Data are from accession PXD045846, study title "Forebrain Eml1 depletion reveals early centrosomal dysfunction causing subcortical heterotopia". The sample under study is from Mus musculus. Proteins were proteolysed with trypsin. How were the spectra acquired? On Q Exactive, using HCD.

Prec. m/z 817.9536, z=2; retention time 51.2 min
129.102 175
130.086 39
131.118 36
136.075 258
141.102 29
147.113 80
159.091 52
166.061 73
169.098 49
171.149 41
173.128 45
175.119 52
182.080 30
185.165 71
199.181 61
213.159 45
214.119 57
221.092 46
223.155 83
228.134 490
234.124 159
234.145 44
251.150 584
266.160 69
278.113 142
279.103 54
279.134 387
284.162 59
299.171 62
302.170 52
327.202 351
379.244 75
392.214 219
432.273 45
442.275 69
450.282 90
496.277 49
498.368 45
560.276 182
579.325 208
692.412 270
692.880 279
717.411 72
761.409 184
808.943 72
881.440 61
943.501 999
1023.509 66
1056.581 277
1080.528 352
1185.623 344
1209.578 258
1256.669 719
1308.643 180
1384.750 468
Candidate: LHKAEIPEQFGPIR (0.99)
PTMs: none; Molecular formula: C75H119N21O20; Calculated mass: 1633.8940 Da; From protein: Echinoderm microtubule-associated protein-like 1 (Eml1, Q05BC3); Location: 493-506; Species: Mus musculus; Residues the ladder does not order: P7-E8, Q9-F10, G11-I13
Fragment matches:
129.102 175 none
130.086 39 none
131.118 36 none
136.075 258 none
141.102 29 none
147.113 80 none
159.091 52 none
166.061 73 none
169.098 49 none
171.149 41 none
173.128 45 none
175.119 52 y1
182.080 30 none
185.165 71 none
199.181 61 none
213.159 45 none
214.119 57 none
221.092 46 none
223.155 83 a2
228.134 490 none
234.124 159 none
234.145 44 none
251.150 584 b2
266.160 69 int HK
278.113 142 none
279.103 54 none
279.134 387 none
284.162 59 none
299.171 62 none
302.170 52 none
327.202 351 none
379.244 75 b3
392.214 219 none
432.273 45 b4-18
442.275 69 y4
450.282 90 b4
496.277 49 none
498.368 45 none
560.276 182 none
579.325 208 b5
692.412 270 b6
692.880 279 y12^2
717.411 72 y6
761.409 184 y13^2
808.943 72 precursor-18^2
881.440 61 none
943.501 999 y8
1023.509 66 none
1056.581 277 y9
1080.528 352 none
1185.623 344 y10
1209.578 258 none
1256.669 719 y11
1308.643 180 none
1384.750 468 y12